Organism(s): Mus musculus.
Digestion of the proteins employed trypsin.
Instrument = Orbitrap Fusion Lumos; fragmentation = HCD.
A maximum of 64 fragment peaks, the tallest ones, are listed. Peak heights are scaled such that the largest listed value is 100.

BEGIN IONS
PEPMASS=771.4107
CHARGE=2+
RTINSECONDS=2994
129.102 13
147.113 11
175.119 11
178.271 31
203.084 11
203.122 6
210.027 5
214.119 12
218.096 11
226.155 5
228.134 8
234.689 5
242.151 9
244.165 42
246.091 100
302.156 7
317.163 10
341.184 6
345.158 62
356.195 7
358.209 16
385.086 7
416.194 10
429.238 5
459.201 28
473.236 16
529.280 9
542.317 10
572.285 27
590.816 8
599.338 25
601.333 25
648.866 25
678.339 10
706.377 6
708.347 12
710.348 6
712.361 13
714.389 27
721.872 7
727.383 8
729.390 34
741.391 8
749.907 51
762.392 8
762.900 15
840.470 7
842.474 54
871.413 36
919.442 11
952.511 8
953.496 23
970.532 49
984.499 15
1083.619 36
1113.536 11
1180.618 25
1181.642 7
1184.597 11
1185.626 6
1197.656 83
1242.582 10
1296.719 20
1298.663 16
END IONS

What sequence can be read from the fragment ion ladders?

The precursor sits at m/z 771.4107 with charge 2+, so the neutral mass is 1540.807 Da.

y ladder from the C-terminus, baseline water + proton = 19.018:
y1 147.113: +128.095 = K
y2 244.165: +97.052 = P
y3 358.209: +114.044 = N
y4 473.236: +115.027 = D
y5 601.333: +128.097 = K
y6 729.390: +128.057 = Q
y7 842.474: +113.084 = L/I
y8 970.532: +128.058 = Q
y9 1083.619: +113.087 = L/I
y10 1197.656: +114.037 = N
y11 1296.719: +99.063 = V
Remaining mass between the last y ion and MH+: 245.10 = a gap consistent with M + N

Take a proton (1.007) as the start and read the b series from the N-terminus:
b2 246.091: +245.084 = a gap consistent with M + N
b3 345.158: +99.067 = V
b4 459.201: +114.043 = N
b5 572.285: +113.084 = L/I
b 1184.597: +612.312 = a gap of unknown composition
The whole peptide (MH+ - H2O) lies 339.21 above the last b ion, matching a gap of unknown composition

Putting the steps together: [gap 245.084]VNLQLQKDNPK. This is not a full sequence. Read L as L or I.

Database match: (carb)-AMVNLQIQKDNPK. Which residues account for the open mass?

- (carb)-AM: calculated 245.083, observed 245.084
Peptide mass: 1540.803 Da (calculated).

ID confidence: 90%
Marked peaks:
129.102 y1-H2O
147.113 y1
214.119 internal VN
218.096 a2
226.155 y2-H2O
228.134 internal NL
242.151 internal LQ
244.165 y2
246.091 b2
317.163 a3
341.184 y3-NH3
345.158 b3
356.195 y6-H2O^2+
358.209 y3
459.201 b4
473.236 y4
542.317 y9^2+
572.285 b5
590.816 y10-NH3^2+
599.338 y10^2+
601.333 y5
648.866 y11^2+
712.361 y6-NH3
714.389 y12^2+
729.390 y6
762.392 precursor-H2O^2+
762.900 precursor-NH3^2+
842.474 y7
952.511 y8-H2O
953.496 y8-NH3
970.532 y8
1083.619 y9
1180.618 y10-NH3
1184.597 b10
1197.656 y10
1296.719 y11
1298.663 b11